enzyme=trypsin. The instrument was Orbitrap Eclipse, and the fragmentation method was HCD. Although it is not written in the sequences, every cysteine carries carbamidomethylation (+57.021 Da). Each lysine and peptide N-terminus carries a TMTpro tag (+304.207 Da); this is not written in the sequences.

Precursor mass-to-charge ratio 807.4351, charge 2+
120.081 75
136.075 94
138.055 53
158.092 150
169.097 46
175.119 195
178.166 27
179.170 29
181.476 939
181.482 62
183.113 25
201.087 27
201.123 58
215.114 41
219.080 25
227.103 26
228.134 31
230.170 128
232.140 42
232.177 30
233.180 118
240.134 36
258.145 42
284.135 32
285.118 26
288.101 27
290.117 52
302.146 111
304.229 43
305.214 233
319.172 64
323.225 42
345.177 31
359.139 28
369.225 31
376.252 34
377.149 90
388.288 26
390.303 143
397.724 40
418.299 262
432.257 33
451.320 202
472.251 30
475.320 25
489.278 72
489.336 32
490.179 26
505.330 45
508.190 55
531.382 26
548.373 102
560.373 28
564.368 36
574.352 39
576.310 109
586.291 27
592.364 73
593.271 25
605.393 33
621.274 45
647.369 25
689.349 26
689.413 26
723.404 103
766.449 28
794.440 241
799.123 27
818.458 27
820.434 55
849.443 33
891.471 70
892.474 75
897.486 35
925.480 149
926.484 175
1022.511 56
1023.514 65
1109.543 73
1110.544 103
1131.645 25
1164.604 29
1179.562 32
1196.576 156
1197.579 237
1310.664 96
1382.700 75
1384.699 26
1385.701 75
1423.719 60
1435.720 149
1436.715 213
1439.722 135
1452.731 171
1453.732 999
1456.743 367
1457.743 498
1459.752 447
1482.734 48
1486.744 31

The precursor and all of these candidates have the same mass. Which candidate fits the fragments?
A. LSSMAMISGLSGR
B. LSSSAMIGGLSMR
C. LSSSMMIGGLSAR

Choice A, LSSMAMISGLSGR. Per candidate, the matched b and y ions number 17 for A, 7 for B and 7 for C.

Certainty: very high, 99%
Fragment annotation:
175.119: y1
232.140: y2
319.172: y3
432.257: y4
489.278: y5
576.310: y6
820.434: y8
891.471: y9
1022.511: y10
1109.543: y11
1196.576: y12
418.299: b1
505.330: b2
592.364: b3
723.404: b4
794.440: b5
925.480: b6
158.092: y1-17
215.114: y2-17
302.146: y3-17
472.251: y5-17
574.352: b3-18
1164.604: b9-18
390.303: a1
564.368: a3
766.449: a5
897.486: a6
240.134: internal ISG-18
258.145: internal ISG
290.117: internal SMA
345.177: internal SGLS
377.149: internal SSMA
305.214: intact tag
892.474: y9 iso1
926.484: b6 iso1
1023.514: y10 iso1